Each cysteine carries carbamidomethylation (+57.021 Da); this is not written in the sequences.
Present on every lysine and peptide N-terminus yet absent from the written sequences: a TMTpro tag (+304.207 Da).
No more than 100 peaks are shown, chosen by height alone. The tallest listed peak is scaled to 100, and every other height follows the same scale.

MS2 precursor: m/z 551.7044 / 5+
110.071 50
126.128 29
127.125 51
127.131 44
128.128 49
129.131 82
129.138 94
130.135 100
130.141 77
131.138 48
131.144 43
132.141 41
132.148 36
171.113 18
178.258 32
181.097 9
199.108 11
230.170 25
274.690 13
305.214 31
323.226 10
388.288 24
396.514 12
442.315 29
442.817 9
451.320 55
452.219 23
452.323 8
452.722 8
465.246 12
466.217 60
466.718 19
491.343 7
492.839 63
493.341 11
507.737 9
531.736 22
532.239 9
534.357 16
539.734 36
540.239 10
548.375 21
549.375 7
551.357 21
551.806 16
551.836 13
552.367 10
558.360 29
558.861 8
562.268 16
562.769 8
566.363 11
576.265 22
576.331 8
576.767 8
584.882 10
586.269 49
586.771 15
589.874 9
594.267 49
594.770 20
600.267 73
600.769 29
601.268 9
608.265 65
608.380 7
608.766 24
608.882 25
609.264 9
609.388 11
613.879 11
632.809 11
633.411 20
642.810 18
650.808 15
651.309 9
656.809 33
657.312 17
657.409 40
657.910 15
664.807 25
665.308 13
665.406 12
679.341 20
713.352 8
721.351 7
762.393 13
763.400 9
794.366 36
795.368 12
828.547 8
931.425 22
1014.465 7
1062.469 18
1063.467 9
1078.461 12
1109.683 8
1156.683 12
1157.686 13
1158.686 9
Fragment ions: y1+ +K = 451.320, y2++ +K = 442.315, y3++ +T = 492.839, y4++ +M = 558.360, y5++ +T = 608.882, y6++ +P = 657.409, b1+ +C = 465.246, b3+ +VD = 679.341, b4+ +D = 794.366, b5+ +H = 931.425, b5++ = 466.217, b6+ +M[Oxidation] = 1078.461, b6++ = 539.734, b7++ +H = 608.265, b8++ +L = 664.807, b9++ +I = 721.351, b6-CH4SO+ = 1014.465, H immonium = 110.071, tag ion = 305.214, reporter ion = 126.128, reporter ion = 127.125, reporter ion = 127.131, reporter ion = 128.128, reporter ion = 129.131, reporter ion = 129.138, reporter ion = 130.135, reporter ion = 130.141, reporter ion = 131.138, reporter ion = 131.144, reporter ion = 132.141, reporter ion = 132.148, y2++ 13C = 442.817, y1+ 13C = 452.323, b5++ 13C = 466.718, y3++ 13C = 493.341, b6++ 13C = 540.239, y4++ 13C = 558.861, b7++ 13C = 608.766, b7++ 13C2 = 609.264, y5++ 13C = 609.388, y6++ 13C = 657.910, b8++ 13C = 665.308, b4+ 13C = 795.368
Candidates: {"CVDDHM[Oxidation]HLIPTMTKK": "tentative", "CVDDHMHLIPTM[Oxidation]TKK": "tentative"}
Protein: Protein FAM136A (Fam136a, Q9CR98)
Location: 114-128
Taxon: Mus musculus

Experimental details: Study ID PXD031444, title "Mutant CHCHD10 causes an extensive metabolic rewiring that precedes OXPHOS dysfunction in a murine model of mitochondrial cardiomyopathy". Sample: Mus musculus. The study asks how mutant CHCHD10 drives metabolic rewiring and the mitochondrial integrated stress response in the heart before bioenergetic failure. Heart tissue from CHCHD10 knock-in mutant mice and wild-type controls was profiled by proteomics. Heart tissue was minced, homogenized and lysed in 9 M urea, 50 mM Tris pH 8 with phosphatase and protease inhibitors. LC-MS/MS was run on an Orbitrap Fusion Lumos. Experimental condition: material: heart. Protease for the digest: trypsin. For these measurements the instrument was Orbitrap Fusion Lumos and fragmentation was done by HCD.